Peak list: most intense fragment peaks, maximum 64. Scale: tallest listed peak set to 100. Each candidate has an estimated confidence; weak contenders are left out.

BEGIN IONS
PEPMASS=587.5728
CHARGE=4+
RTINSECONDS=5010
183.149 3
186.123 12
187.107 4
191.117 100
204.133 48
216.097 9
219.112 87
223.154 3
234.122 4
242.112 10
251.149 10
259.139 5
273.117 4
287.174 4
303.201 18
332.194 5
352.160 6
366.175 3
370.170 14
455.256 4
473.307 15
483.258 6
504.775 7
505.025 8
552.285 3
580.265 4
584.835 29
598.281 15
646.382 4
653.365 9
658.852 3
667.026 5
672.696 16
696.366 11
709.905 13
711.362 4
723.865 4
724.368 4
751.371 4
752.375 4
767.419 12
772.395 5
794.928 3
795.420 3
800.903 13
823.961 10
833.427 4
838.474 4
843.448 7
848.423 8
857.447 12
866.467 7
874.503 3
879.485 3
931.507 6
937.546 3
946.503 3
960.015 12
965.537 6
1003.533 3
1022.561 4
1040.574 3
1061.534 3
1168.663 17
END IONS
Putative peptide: AFLPGSQIDLHPVRDLDGLVGK (very high, 99%)
Modified residues: none; Molecular formula: C106H171N29O31; Calculated monoisotopic mass: 2346.2696 Da; Precursor error: -3.2 ppm; Matched intensity: 75%; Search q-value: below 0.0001; Protein match: Small ribosomal subunit protein bS1 (rpsA, A0A0K2G782); Observed mass: 2346.262 Da; Residues whose order the peaks leave open: A1-F2, S6-Q7, P12-D17, G18-L19, G21-K22
Assignments:
* 191.117 = a2
* 219.112 = b2
* 204.133 = y2
* 584.835 = y11(2+)
* 303.201 = y3
* 1168.663 = y11
* 672.696 = y19(3+)
* 598.281 = internal PGSQID
* 473.307 = y5
* 370.170 = internal PGSQ
* 709.905 = y13(2+)
* 186.123 = y2-H2O
* 767.419 = y14(2+)
* 960.015 = y18(2+)
* 696.366 = internal PVRDLD
* 823.961 = y15(2+)
* 251.149 = internal LH
* 242.112 = internal PGS
* 653.365 = y12(2+)
* 216.097 = internal SQ
* 505.025 = y19(4+) isotope
* 504.775 = y19(4+)
* 931.507 = y17(2+)
* 332.194 = b3
* 187.107 = y2-NH3
* 273.117 = internal GSQ
* 366.175 = internal DLH
* 223.154 = internal LH-CO

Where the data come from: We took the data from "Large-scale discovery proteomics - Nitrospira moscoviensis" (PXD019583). Sample organism: Nitrospira moscoviensis. Digestion protease: trypsin. The instrument used was Q Exactive.